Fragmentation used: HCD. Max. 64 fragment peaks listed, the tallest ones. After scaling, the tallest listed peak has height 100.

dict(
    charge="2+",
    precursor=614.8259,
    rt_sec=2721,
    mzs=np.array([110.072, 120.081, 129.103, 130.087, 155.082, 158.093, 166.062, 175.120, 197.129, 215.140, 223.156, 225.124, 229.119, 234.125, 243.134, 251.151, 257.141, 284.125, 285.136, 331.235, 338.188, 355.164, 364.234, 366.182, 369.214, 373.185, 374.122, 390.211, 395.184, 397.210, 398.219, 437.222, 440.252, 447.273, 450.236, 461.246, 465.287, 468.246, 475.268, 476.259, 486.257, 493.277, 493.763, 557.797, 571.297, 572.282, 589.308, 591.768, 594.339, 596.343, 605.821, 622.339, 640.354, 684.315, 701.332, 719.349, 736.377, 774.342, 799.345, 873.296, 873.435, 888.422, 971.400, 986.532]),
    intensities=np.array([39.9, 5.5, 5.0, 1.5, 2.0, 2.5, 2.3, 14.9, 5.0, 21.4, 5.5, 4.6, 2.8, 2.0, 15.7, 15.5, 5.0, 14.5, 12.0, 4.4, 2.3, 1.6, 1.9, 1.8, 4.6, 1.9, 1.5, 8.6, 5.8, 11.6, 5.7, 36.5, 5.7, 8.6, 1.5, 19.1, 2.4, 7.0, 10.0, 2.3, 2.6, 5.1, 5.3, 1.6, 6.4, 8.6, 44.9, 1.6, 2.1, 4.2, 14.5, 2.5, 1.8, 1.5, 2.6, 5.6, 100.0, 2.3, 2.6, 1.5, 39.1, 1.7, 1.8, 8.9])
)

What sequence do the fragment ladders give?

The uncharged mass of the precursor at m/z 614.8259 (2+) is 1227.637 Da.

The y series goes from the C-terminus, and its starting value is water plus a proton (19.018):
y1 175.120: +156.102 = R
y3 390.211: +215.091 = a gap that fits N + T, or Q + S (order open)
y4 461.246: +71.035 = A
y5 589.308: +128.062 = Q
y6 736.377: +147.069 = F
y7 873.435: +137.058 = H
y8 986.532: +113.097 = L/I
Intact peptide (MH+) less the final y ion: 242.11 = a gap that fits E + L/I, or N + Q (order open)

b series, N-terminal end first, starting from the mass of a proton (1.007):
b2 243.134: +242.127 = a gap that fits E + L/I, or K + N (order open)
b4 493.277: +250.143 = a gap that fits H + L/I (order open)
b5 640.354: +147.077 = F

From these steps alone: {242.127}LHFQA{215.091}R. I and L are not distinguished.

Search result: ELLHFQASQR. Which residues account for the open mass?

EL accounts for the 242.127 gap (calc. 242.127).
SQ accounts for the 215.091 gap (calc. 215.091).
Total: 1227.636 Da calculated, 1227.637 Da from the precursor.

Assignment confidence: 0.99
Ion assignments:
ion	m/z
y1 +R	175.120
y3 +SQ	390.211
y4 +A	461.246
y5 +Q	589.308
y6 +F	736.377
y7 +H	873.435
y7²⁺	437.222
y8 +L	986.532
y8²⁺	493.763
b2 +EL	243.134
b4 +LH	493.277
b5 +F	640.354
y1-NH3	158.093
y3-NH3	373.185
y5-H2O	571.297
y5-NH3	572.282
y6-NH3	719.349
b2-H2O	225.124
b4-H2O	475.268
b5-H2O	622.339
a2	215.140
a4	465.287
precursor-H2O²⁺	605.821
int(LH-CO)	223.156
int(LH)	251.151
int(HF-CO)	257.141
int(HF)	285.136
int(LLH)	364.234
int(LHF)	398.219
imm. H	110.072
imm. F	120.081